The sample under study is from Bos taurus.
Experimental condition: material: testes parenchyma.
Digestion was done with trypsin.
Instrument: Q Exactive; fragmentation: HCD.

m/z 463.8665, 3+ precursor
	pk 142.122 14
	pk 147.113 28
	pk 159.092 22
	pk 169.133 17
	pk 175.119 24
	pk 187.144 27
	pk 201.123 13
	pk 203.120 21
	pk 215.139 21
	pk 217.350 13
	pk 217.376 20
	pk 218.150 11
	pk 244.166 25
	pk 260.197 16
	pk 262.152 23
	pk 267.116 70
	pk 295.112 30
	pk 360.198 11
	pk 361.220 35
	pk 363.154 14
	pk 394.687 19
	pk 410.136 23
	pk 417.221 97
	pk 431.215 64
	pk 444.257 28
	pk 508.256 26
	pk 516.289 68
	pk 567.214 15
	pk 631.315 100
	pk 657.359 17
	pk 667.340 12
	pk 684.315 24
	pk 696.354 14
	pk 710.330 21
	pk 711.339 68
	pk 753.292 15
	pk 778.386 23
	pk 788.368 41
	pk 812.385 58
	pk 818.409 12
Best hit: ANHEDWEM[+15.9949]VSR
How sure: 0.90
Alternatives: nothing close
Modifications: oxidation on M8
Molecular formula: C57H84N18O21S
Theoretical neutral mass: 1388.5779 Da
Precursor error: -0.2 ppm
Share of listed intensity explained: 16%
Source protein: Starch-binding domain-containing protein 1 (STBD1, E1BAJ4)
Taxon: Bos taurus
Observed mass: 1388.578 Da
Order not shown by the fragments: A1-D5
Peak annotations:
  175.12 y_1 +R
  262.15 y_2 +S
  361.22 y_3 +V
  508.26 y_4 +M[+15.9949]
  567.21 b_5
  753.29 b_6 +W
  444.26 y_4-64
  159.09 immonium W
Probably co-isolated: M[+15.9949]FDVGGQR (2+), giving b_2 295.11, y_3 360.20, b_3 410.14, y_4 417.22, y_5 516.29, y_6 631.32, y_7 778.39